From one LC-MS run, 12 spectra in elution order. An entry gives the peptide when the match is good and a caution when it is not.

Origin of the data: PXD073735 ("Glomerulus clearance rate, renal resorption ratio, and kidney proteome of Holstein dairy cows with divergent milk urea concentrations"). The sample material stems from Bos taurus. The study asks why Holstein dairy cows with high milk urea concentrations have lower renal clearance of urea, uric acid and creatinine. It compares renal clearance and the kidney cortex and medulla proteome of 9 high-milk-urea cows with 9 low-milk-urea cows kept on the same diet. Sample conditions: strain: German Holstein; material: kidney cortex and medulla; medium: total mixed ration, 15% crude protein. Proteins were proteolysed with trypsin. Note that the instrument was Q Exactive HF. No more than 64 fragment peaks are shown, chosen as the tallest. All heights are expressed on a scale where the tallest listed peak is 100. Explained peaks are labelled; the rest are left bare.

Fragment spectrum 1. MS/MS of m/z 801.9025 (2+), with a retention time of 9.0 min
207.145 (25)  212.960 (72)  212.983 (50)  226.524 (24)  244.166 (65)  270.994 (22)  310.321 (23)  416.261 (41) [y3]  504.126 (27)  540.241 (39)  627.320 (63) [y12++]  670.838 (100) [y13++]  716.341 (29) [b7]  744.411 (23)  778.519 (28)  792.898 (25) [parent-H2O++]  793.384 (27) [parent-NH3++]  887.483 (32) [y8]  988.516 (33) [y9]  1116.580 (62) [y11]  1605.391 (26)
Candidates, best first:
1. YVSHGATGKGNDQIR - very likely
Modifications: none | Explained intensity: 49% | Cleavages seen: 6 of 14 | Protein match: Argininosuccinate synthase (ASS1, P14568) | Order not fixed by the main ion series: Y1-V2, G5-A6, G8-D12, Q13-R15

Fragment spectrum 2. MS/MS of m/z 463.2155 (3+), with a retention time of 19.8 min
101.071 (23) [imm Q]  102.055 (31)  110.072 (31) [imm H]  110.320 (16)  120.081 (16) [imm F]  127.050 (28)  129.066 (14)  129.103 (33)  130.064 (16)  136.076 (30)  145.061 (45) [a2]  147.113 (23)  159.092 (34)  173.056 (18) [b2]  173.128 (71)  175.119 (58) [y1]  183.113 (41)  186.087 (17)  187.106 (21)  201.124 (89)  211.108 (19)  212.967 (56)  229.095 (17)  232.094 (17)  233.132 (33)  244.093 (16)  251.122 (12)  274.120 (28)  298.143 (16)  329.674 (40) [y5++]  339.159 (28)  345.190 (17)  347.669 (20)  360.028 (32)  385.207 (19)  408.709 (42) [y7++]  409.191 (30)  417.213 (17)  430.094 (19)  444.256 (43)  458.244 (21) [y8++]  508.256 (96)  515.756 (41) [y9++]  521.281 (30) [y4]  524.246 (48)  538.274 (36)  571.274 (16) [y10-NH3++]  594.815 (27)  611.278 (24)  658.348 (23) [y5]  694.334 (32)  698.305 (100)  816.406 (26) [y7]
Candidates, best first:
1. GDGQDVSAHQAFR - near certain
Modifications: none | Explained intensity: 25% | Cleavages seen: 7 of 12 | Protein match: Guanylate cyclase (NPR1, E1BN71) | Order not fixed by the main ion series: G1-D2, G3-Q4, S7-A8, Q10-F12

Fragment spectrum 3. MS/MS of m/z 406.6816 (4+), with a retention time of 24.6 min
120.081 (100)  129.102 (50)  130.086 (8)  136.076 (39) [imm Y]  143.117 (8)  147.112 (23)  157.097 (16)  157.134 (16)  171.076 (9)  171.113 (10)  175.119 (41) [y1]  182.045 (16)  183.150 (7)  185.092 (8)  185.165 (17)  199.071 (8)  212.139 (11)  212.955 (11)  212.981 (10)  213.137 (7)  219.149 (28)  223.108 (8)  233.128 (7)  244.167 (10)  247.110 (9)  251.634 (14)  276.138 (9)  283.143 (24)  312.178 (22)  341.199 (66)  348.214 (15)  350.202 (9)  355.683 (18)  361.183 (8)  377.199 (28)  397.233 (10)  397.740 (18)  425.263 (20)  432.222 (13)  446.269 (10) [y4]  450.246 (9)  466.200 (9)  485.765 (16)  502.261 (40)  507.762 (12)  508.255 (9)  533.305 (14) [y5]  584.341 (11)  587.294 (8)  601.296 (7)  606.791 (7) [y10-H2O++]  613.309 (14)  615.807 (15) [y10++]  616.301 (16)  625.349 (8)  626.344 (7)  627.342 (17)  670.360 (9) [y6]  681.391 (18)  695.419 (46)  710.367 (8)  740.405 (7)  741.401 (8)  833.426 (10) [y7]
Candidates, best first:
1. MDM[Oxidation]PYHYHSSLAR - likely
2. M[Oxidation]DMPYHYHSSLAR - long shot
These differ only in where the modification sits.
Protein match: Alpha-N-acetylgalactosaminidase (NAGA, Q58DH9)

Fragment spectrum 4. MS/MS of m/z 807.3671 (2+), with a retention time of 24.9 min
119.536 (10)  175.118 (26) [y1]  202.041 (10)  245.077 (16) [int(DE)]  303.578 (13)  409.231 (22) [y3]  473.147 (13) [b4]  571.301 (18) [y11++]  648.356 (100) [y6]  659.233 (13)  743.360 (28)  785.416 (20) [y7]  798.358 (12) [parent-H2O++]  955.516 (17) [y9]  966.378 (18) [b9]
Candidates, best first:
1. [Acetyl]-ADEDGEGIHPAAPHR - very likely
Modifications: acetylation on the N-terminus | Explained intensity: 78% | Cleavages seen: 6 of 14 | Protein match: Sorting nexin-27 (SNX27, A5PKA5) | Order not fixed by the main ion series: A1-D4, G5-E6, G7-I8, P10-A12, P13-H14

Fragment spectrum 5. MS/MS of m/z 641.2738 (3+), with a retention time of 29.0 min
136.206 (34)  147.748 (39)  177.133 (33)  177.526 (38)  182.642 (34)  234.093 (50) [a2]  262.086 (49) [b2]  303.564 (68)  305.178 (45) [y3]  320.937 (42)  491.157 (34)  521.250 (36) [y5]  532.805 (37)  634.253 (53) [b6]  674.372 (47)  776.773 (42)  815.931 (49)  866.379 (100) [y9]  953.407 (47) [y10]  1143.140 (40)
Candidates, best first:
1. SC[Propionamide]SGVEFSTSGSSNTDTGK - very likely
Modifications: propionamide on C2 | Explained intensity: 41% | Cleavages seen: 6 of 18 | Order not fixed by the main ion series: S1-C2, S3-E6, F7-T9, G11-N14, T15-D16, T17-K19

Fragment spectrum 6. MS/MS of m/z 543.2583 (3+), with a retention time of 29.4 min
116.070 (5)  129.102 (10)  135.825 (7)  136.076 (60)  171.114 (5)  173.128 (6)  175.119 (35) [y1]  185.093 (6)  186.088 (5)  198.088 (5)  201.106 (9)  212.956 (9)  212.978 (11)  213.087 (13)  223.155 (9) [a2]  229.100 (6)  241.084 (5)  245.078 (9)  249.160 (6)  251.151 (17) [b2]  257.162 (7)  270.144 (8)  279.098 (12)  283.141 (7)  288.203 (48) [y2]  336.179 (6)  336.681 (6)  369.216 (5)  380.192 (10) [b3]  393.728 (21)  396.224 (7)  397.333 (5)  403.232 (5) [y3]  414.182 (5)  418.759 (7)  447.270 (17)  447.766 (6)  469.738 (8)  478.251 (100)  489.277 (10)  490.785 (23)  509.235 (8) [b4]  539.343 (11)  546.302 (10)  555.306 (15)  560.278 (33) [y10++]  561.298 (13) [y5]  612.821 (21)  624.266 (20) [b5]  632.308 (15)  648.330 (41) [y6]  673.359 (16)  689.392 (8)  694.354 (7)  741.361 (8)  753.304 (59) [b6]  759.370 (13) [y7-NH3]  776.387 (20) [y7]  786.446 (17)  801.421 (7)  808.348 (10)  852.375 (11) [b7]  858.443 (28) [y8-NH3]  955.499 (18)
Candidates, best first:
1. HIEEDEVQSSADLR - near certain
Modifications: none | Explained intensity: 38% | Cleavages seen: 11 of 13 | Protein match: Syntaxin-3 (STX3, A0AAA9TUV7) | Order not fixed by the main ion series: H1-I2, S10-A11
Probable co-eluting peptide: M[Oxidation]KVAADPDPSLVSQR, charge 3, m/z 543.95; its peaks: y4 489.277, b6 632.308, y6 689.392, y7 786.446

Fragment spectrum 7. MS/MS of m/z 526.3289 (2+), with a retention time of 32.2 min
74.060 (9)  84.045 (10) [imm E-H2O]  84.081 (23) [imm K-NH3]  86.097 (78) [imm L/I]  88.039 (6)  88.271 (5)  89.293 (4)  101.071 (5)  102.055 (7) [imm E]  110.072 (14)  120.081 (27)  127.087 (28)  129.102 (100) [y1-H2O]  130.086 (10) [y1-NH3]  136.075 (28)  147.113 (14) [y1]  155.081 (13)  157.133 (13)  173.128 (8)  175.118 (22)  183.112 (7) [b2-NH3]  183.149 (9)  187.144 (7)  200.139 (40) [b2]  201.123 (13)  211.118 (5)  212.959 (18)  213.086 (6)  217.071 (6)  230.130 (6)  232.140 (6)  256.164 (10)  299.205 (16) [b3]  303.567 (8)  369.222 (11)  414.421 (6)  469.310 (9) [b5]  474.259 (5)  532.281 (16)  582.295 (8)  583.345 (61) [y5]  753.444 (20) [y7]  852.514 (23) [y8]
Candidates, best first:
1. AKVGLPPLEK - very likely
Modifications: none | Explained intensity: 57% | Cleavages seen: 4 of 9 | Protein match: Trifunctional enzyme subunit beta, mitochondrial (HADHB, O46629) | Order not fixed by the main ion series: A1-K2, G4-L5, P6-E9

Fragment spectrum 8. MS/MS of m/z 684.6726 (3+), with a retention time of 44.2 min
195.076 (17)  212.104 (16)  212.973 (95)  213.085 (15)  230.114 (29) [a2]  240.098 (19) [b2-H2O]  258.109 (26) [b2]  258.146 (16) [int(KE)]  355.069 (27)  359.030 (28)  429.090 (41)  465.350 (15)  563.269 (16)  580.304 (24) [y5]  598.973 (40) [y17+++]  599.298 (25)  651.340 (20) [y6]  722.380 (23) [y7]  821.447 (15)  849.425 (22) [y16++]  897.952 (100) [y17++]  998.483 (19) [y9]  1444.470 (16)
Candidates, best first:
1. QEPGSNAEIKEFAAGYNVK - very likely
Modifications: none | Explained intensity: 51% | Cleavages seen: 6 of 18 | Protein match: Phospholipid hydroperoxide glutathione peroxidase (GPX4, Q9N2J2) | Order not fixed by the main ion series: Q1-E2, G4-K10, E11-F12, G15-K19

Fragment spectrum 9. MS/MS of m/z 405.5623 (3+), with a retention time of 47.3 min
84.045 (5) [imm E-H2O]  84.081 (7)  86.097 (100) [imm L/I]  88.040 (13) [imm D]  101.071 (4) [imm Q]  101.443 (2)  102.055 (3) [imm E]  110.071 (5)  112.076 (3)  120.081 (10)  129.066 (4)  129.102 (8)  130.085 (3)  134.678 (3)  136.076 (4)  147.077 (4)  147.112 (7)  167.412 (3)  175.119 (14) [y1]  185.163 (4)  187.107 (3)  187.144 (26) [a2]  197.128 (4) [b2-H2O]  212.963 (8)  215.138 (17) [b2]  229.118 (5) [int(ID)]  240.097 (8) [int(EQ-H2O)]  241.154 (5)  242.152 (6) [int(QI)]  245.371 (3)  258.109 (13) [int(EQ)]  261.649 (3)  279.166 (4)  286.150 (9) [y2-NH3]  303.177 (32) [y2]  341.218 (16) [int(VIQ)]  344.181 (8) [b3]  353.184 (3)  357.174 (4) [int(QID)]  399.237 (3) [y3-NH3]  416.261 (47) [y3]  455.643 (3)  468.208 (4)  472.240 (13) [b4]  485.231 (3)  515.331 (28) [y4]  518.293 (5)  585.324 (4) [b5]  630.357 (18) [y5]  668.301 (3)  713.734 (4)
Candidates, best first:
1. TLEQIDVIQR - near certain
Modifications: none | Explained intensity: 77% | Cleavages seen: 8 of 9 | Protein match: Dipeptidase 1 (DPEP1, Q3SZM7) | Order not fixed by the main ion series: T1-L2

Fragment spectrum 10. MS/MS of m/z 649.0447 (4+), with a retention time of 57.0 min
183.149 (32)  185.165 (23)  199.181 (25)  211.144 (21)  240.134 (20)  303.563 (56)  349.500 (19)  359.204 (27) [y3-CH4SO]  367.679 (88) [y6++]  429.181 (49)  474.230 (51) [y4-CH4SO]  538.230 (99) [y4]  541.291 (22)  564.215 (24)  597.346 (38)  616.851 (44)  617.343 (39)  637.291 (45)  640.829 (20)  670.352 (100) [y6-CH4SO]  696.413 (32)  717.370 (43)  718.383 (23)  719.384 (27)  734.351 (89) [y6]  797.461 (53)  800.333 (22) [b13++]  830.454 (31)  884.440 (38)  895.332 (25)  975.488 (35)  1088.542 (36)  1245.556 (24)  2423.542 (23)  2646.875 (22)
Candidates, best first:
1. EM[Oxidation]APHMAEWDQKELFPVDTM[Oxidation]R - long shot
2. EMAPHM[Oxidation]AEWDQKELFPVDTM[Oxidation]R - long shot
These differ only in where the modification sits.

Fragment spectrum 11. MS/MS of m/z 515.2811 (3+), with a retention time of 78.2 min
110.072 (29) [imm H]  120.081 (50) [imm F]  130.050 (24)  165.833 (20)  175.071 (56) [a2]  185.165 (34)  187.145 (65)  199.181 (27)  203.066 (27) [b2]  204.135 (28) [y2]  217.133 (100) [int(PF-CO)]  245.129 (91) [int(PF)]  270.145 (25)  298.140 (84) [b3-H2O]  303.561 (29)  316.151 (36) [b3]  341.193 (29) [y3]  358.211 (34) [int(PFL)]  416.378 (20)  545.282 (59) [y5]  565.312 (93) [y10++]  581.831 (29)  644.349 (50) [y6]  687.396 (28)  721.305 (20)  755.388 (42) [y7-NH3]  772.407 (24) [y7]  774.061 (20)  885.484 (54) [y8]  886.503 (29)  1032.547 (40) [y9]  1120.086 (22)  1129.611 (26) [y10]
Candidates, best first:
1. DSIVPFLQVFGHGK - near certain
Modifications: none | Explained intensity: 71% | Cleavages seen: 10 of 13 | Protein match: Solute carrier family 12 member 7 (SLC12A7, A0AAA9SNA1) | Order not fixed by the main ion series: D1-S2, F10-G11, G13-K14

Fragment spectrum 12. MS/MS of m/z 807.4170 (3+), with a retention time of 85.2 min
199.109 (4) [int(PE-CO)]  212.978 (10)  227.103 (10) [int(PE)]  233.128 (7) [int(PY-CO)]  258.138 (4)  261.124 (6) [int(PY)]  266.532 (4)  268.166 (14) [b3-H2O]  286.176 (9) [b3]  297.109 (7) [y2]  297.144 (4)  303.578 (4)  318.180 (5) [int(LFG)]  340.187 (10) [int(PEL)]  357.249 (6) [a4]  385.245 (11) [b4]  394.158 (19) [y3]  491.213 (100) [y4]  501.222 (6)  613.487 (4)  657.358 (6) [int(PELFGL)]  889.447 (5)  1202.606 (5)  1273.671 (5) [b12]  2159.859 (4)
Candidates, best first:
1. ATLVLGSLQDFQPELFGLPPYD - very likely
Modifications: none | Explained intensity: 82% | Cleavages seen: 6 of 21 | Protein match: Pseudouridine 5'-phosphatase (PUDP, A0AAA9TKF0) | Order not fixed by the main ion series: A1-L3, L5-Q12, P13-L18, Y21-D22